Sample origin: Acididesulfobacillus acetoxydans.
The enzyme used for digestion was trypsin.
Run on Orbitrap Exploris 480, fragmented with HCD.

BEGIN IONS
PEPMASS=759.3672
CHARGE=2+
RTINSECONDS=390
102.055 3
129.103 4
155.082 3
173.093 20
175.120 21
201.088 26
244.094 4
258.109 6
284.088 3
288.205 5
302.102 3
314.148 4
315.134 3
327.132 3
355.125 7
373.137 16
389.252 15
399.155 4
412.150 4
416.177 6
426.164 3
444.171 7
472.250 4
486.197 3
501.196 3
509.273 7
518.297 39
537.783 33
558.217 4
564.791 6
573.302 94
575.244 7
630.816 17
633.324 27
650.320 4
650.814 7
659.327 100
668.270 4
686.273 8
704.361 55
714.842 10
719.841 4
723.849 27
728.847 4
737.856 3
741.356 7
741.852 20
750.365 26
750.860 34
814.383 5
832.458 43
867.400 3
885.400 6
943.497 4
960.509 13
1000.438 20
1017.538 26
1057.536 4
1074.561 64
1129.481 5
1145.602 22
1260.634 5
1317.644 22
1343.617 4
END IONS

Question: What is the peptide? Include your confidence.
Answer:
* AEGDAGGQKADETLR, 0.99

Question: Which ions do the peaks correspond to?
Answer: 102.06 is imm(E), 173.09 is a2, 175.12 is y1, 201.09 is b2, 244.09 is int GDA, 258.11 is b3, 284.09 is int EGD-H2O, 288.21 is y2, 302.10 is int EGD, 314.15 is int AGGQ, 355.13 is b4-H2O, 373.14 is b4, 389.25 is y3, 416.18 is a5, 426.16 is b5-H2O, 444.17 is b5, 472.25 is y8-NH3(2+), 501.20 is b6, 509.27 is y9(2+), 518.30 is y4, 537.78 is y10(2+), 558.22 is b7, 564.79 is y11-NH3(2+), 573.30 is y11(2+), 630.82 is y12(2+), 633.32 is y5, 650.32 is y13-H2O(2+), 650.81 is y13-NH3(2+), 659.33 is y13(2+), 668.27 is b8-H2O, 686.27 is b8, 704.36 is y6, 714.84 is y14-H2O(2+), 723.85 is y14(2+), 750.37 is p-H2O(2+), 750.86 is p-NH3(2+), 832.46 is y7, 867.40 is b10-H2O, 943.50 is y8-NH3, 960.51 is y8, 1000.44 is b11, 1017.54 is y9, 1057.54 is y10-NH3, 1074.56 is y10, 1129.48 is b12, 1145.60 is y11, 1260.63 is y12, 1317.64 is y13, 1343.62 is b14

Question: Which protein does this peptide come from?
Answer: Creatinase/Aminopeptidase P/Spt16, N-terminal (DEACI_0686, A0A8S0XV61), residues 397 to 411.

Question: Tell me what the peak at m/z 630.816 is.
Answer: Identity of m/z 630.816: y12(2+) - the last 12 residues (DAGGQKADETLR), charge 2+.

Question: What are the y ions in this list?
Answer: y1, y2, y3, y4, y5, y6, y7, y8, y9, y10, y11, y12, y13 and y14.